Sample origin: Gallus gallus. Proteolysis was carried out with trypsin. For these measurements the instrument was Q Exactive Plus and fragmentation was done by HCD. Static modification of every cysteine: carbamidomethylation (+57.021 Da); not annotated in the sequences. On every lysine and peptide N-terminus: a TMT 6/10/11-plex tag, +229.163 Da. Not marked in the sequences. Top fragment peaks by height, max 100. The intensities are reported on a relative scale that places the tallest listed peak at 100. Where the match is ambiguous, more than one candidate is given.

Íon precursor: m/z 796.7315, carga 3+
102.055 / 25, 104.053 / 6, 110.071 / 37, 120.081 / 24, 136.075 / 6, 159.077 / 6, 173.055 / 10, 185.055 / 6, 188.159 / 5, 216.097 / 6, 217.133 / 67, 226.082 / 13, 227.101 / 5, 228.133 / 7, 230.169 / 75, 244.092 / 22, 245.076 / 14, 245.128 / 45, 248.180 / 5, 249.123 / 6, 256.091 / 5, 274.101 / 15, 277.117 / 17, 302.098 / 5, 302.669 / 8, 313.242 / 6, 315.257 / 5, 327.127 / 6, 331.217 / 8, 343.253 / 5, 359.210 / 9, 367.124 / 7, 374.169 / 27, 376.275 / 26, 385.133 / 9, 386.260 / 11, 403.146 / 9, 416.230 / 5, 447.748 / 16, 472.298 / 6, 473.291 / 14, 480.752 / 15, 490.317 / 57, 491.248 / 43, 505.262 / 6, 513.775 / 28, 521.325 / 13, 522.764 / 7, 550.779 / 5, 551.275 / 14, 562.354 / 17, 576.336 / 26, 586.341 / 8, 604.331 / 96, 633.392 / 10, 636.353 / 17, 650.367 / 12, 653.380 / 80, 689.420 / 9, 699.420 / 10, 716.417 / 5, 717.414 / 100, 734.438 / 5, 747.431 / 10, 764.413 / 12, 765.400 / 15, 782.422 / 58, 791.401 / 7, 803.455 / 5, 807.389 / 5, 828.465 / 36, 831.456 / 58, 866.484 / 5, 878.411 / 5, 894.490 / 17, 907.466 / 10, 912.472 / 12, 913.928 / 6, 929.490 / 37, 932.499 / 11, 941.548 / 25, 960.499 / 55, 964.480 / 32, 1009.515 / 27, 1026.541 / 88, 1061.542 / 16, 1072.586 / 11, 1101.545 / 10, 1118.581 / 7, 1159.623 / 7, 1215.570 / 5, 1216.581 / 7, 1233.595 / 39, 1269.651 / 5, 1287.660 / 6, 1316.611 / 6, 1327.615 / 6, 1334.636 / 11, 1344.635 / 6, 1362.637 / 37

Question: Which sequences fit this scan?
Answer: TCLLNETGDEPFEYKN, 0.99

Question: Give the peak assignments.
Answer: 717.414 -> b(4) | 604.331 -> b(3) | 1026.541 -> y(6) | 653.380 -> y(3) | 230.169 -> intact tag | 217.133 -> int. PF-28 | 831.456 -> b(5) | 782.422 -> y(4) | 490.317 -> y(2) | 960.499 -> b(6) | 245.128 -> int. PF | 491.248 -> b(2) | 1233.595 -> b(9) | 1362.637 -> b(10) | 929.490 -> y(5) | 513.775 -> y(6)^2+ | 374.169 -> int. EPF | 1009.515 -> y(6)-17 | 576.336 -> a(3) | 102.055 -> imm(E) | 120.081 -> imm(F) | 244.092 -> int. NE | 277.117 -> int. FE | 636.353 -> y(3)-17 | 894.490 -> int. PFEYK | 1061.542 -> b(7) | 274.101 -> int. TGD | 765.400 -> y(4)-17 | 473.291 -> y(2)-17 | 245.076 -> int. DE | 521.325 -> int. YK | 226.082 -> int. NE-18 | 912.472 -> y(5)-17 | 764.413 -> y(4)-18 | 650.367 -> int. EYK | 932.499 -> a(6) | 1334.636 -> a(10) | 173.055 -> int. GD | 1101.545 -> b(8)-17 | 689.420 -> a(4) | 403.146 -> int. ETGD | 331.217 -> b(1) | 228.133 -> int. LN | 136.075 -> imm(Y) | 159.077 -> int. TG | 249.123 -> int. FE-28 | 1344.635 -> b(10)-18 | 505.262 -> y(6)-17^2+ | 216.097 -> int. NE-28 | 302.098 -> int. GDE | 256.091 -> int. TGD-18 | 227.101 -> int. EP